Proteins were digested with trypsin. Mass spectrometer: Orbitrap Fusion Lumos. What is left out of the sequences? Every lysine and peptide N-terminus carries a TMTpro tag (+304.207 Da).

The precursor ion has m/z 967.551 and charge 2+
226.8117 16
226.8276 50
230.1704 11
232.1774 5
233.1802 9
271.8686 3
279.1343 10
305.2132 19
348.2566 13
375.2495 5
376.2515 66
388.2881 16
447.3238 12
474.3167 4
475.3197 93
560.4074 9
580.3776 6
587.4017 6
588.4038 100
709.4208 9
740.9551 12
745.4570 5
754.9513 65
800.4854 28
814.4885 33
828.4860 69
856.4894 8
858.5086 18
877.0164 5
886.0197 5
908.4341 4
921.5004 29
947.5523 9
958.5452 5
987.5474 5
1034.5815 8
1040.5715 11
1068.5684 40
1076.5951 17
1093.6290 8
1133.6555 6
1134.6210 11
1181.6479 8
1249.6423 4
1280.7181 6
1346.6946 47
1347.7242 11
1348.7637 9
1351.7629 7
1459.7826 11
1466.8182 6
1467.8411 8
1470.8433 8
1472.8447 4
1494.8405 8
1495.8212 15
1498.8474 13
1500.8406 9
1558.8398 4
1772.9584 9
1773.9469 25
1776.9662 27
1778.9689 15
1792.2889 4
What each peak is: 279.1343 y2+ +PY, 858.5086 y4+ +KF, 987.5474 y5+ +E, 1134.6210 y6+ +F, 1249.6423 y7+ +D, 1346.6946 y8+ +P, 1459.7826 y9+ +L, 1558.8398 y10+ +V, 376.2515 b1+ +A, 475.3197 b2+ +V, 588.4038 b3+ +L, 800.4854 b5+ +PD, 947.5523 b6+ +F, 1076.5951 b7+ +E, 754.9513 b8++ +K, 828.4860 b9++ +F, 877.0164 b10++ +P, 348.2566 a1+, 447.3238 a2+, 560.4074 a3+, 958.5452 prec-H2O++, 580.3776 internal-KF, 709.4208 internal-FEK, 856.4894 internal-FEKF, 921.5004 internal-PDFEK, 1068.5684 internal-PDFEKF, 305.2132 intact tag
Hits:
  AVLPDFEKFPY [0.99]
Modified residues: only the fixed ones
Elemental formula: C82[13C]14H142N14[15N]4O23
Explained intensity: 64%
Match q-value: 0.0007
Protein match: Polyribonucleotide nucleotidyltransferase (pnp, Q6MMS2)
Location: 416-426
Species: Bdellovibrio bacteriovorus
Measured neutral mass: 1933.087 Da
Termini: one end was not made by the enzyme
Order not fixed by the main ion series: none